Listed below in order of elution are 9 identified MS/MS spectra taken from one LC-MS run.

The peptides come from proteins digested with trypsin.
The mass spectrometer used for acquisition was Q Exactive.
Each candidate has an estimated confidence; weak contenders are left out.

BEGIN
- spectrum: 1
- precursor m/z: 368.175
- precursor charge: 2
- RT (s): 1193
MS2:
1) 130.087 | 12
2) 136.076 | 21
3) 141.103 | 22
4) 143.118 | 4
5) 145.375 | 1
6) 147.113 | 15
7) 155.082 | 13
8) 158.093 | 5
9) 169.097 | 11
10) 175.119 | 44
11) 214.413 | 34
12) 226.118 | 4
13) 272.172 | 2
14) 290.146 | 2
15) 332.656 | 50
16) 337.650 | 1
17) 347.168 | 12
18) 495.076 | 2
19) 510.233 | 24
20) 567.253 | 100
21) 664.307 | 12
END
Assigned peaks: 175.119 y1+; 290.146 y2+; 347.168 y3+; 510.233 y4+; 567.253 y5+; 664.307 y6+; 332.656 y6++; 169.097 b2+; 226.118 b3+; 158.093 y1-NH3+; 141.103 a2+; 155.082 internal PG; 136.076 imm(Y)
Candidates:
1) APGYGDR	0.99

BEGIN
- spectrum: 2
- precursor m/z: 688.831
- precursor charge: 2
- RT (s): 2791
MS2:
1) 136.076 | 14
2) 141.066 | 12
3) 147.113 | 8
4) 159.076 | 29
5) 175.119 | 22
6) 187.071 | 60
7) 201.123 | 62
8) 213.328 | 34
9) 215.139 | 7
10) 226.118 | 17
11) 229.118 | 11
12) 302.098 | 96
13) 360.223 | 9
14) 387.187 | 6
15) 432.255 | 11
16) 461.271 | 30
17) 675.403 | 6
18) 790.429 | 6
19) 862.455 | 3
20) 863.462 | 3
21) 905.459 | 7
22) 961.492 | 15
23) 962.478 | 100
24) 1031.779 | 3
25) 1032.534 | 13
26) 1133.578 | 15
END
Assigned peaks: 147.113 y1+; 360.223 y3+; 461.271 y4+; 675.403 y6+; 790.429 y7+; 905.459 y8+; 962.478 y9+; 187.071 b2+; 302.098 b3+; 159.076 a2+; 201.123 internal DI-CO; 215.139 internal TI; 229.118 internal DI
Candidates:
1) GEDIGDDTITNVK	0.99

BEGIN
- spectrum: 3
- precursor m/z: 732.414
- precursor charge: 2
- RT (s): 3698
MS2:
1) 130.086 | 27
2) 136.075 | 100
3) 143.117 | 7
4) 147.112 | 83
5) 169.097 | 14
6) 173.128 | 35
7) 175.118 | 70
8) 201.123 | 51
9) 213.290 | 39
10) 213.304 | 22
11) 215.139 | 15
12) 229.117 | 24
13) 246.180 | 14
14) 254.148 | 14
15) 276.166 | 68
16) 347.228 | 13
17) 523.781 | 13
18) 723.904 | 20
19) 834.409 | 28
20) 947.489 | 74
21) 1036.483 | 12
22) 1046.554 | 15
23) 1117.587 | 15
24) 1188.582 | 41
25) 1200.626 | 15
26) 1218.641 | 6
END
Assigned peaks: 147.112 y1+; 246.180 y2+; 347.228 y3+; 834.409 b8+; 947.489 b9+; 1046.554 b10+; 523.781 b10++; 1117.587 b11+; 1218.641 b12+; 130.086 y1-NH3+; 1200.626 b12-H2O+; 723.904 prec-NH3++; 173.128 internal TV-CO; 201.123 internal TV; 215.139 internal TI; 136.075 imm(Y)
Candidates:
1) RYAGIGDTIVATVK	0.90

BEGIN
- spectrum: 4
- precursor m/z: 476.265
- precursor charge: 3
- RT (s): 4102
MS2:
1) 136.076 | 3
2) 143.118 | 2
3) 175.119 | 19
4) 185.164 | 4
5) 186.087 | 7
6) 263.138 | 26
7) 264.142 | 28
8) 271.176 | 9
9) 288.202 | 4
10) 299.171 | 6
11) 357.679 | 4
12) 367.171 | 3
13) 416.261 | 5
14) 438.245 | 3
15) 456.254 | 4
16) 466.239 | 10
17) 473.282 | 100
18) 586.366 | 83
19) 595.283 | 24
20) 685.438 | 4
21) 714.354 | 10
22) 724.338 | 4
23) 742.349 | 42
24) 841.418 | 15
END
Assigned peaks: 175.119 y1+; 473.282 y4+; 586.366 y5+; 685.438 y6+; 367.171 b4+; 466.239 b5+; 595.283 b6+; 742.349 b7+; 841.418 b8+; 456.254 y4-NH3+; 724.338 b7-H2O+; 438.245 a5+; 714.354 a7+; 299.171 internal AQV
Candidates:
1) AGTHVEFVLAQVR	0.99

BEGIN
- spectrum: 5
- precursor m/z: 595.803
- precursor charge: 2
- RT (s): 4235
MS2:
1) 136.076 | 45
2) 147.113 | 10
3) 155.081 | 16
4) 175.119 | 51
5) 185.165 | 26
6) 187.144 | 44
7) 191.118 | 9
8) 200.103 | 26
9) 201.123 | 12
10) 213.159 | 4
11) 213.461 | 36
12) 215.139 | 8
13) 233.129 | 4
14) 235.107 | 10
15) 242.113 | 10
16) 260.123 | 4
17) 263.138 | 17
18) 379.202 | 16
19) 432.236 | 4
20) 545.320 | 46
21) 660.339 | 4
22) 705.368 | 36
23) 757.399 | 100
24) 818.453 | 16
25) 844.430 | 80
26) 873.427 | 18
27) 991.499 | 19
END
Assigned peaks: 175.119 y1+; 432.236 y3+; 545.320 y4+; 660.339 y5+; 757.399 y6+; 379.202 y6++; 844.430 y7+; 991.499 y8+; 200.103 b3+; 235.107 internal FS
Candidates:
1) AGAFSPDLAWR	0.99

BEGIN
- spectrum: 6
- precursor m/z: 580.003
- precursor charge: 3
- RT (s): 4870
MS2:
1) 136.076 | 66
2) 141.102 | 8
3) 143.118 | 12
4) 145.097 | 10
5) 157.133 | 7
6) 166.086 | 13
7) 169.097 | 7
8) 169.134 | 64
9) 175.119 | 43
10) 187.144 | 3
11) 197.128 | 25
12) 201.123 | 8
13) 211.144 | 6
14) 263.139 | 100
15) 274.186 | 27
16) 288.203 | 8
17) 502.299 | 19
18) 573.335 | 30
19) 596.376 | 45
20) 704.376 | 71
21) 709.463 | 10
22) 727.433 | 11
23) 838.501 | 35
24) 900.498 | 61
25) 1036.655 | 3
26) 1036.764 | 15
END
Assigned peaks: 175.119 y1+; 274.186 y2+; 502.299 y4+; 573.335 y5+; 704.376 y6+; 900.498 y8+; 596.376 b6+; 709.463 b7+; 838.501 b8+; 169.134 internal PV-CO; 197.128 internal PV
Candidates:
1) KASPVLLEPVMAVEVR	0.99

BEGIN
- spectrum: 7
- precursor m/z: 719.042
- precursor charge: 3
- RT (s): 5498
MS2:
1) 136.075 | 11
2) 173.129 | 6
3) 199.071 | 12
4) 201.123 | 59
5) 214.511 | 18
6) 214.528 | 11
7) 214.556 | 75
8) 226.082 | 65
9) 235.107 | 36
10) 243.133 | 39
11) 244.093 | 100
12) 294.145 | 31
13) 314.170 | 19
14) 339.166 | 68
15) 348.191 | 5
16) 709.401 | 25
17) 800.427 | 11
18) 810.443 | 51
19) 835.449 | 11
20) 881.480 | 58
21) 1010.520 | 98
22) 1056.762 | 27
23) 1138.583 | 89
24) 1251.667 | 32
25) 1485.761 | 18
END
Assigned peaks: 709.401 y6+; 810.443 y7+; 881.480 y8+; 1010.520 y9+; 1138.583 y10+; 1251.667 y11+; 1485.761 y13+; 835.449 y15++; 244.093 b2+; 226.082 b2-H2O+; 339.166 b3-H2O+; 173.129 internal IS-CO; 201.123 internal IS; 235.107 internal SF; 243.133 internal LE; 314.170 internal LEA; 348.191 internal ISF; 136.075 imm(Y)
Candidates:
1) ENLEAISFLQEATATAYRK	0.99

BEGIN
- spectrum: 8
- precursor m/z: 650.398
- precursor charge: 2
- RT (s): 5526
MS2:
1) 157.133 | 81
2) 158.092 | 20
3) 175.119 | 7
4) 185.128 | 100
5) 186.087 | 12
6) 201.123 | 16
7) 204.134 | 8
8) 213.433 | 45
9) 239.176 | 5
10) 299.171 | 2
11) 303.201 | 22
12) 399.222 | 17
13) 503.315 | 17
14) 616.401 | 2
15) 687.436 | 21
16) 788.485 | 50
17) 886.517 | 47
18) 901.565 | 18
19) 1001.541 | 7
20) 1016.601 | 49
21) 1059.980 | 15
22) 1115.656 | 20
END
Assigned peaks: 204.134 y2+; 303.201 y3+; 503.315 y5+; 616.401 y6+; 687.436 y7+; 788.485 y8+; 901.565 y9+; 1016.601 y10+; 1115.656 y11+; 185.128 b2+; 399.222 b4+; 157.133 a2+; 201.123 internal LS
Candidates:
1) ALVDITALSLVGK	0.99

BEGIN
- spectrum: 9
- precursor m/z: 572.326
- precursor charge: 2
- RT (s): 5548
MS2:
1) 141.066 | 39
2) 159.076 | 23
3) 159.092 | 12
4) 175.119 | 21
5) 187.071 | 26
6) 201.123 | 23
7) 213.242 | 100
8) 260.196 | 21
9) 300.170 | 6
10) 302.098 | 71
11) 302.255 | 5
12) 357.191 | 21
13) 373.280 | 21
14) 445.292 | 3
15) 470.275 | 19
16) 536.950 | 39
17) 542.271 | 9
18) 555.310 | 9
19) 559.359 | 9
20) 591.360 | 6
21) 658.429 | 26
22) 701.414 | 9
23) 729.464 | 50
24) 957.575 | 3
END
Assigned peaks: 260.196 y2+; 373.280 y3+; 559.359 y4+; 658.429 y5+; 729.464 y6+; 957.575 y8+; 187.071 b2+; 302.098 b3+; 159.076 a2+; 300.170 internal WL; 357.191 internal AVW; 470.275 internal IAVW; 159.092 imm(W)
Candidates:
1) ADDIAVWLLK	0.99